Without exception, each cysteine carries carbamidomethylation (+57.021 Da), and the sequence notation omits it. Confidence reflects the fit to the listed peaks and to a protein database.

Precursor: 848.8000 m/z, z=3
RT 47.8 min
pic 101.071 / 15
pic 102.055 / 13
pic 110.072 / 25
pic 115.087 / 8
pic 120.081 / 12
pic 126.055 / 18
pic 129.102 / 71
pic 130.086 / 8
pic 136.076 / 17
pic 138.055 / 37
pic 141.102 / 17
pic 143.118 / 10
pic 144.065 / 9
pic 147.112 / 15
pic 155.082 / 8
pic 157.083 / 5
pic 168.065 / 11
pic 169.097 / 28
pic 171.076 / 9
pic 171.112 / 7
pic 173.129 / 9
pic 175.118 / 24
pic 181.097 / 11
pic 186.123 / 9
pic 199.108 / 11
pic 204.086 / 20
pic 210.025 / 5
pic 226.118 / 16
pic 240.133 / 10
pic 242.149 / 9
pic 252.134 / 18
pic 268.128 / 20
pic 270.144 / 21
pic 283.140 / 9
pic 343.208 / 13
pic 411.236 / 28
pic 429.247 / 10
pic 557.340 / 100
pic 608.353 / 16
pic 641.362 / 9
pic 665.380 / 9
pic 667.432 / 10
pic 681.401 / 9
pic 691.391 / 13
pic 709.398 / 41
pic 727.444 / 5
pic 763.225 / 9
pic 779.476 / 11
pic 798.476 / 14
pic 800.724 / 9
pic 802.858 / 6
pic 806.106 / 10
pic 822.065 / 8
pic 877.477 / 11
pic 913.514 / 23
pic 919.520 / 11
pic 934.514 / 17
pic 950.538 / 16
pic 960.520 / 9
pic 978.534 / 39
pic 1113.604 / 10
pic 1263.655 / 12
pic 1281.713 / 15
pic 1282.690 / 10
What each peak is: 147.112 [y1] | 557.340 [y6] | 727.444 [y8] | 798.476 [y9] | 913.514 [y10] | 1281.713 [y14] | 641.362 [y14²⁺] | 343.208 [b3] | 608.353 [b6] | 709.398 [b7] | 877.477 [b9] | 978.534 [b10] | 1263.655 [b13] | 129.102 [y1-H2O] | 130.086 [y1-NH3] | 691.391 [b7-H2O] | 960.520 [b10-H2O] | 681.401 [a7] | 950.538 [a10] | 226.118 [int PGA] | 242.149 [int AAV] | 252.134 [int PAT-H2O] | 270.144 [int PAT] | 283.140 [int PGAG] | 411.236 [int PGAGK]
Candidates:
#1 RSVPPATPATPTSPATVDAAVPGAGKK, probability 90%
Theoretical neutral mass: 2543.3708 Da; Protein match: Phostensin (PPP1R18, Q6NYC8); Location: 478-504; Species: Homo sapiens; Precursor neutral mass: 2543.378 Da; Order not shown by the fragments: R1-V3, P4-A6, P8-A9, P11-S13, P14-V17, A20-V21, P22-K26

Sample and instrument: Biological source: Homo sapiens. Sample conditions: material: peripheral blood mononuclear cells; treatment: inflammatory stimulation; extract: nuclear proteins; method: Q Exactive LC-MS/MS. Proteins were cut into peptides with trypsin. Fragmentation mode: HCD.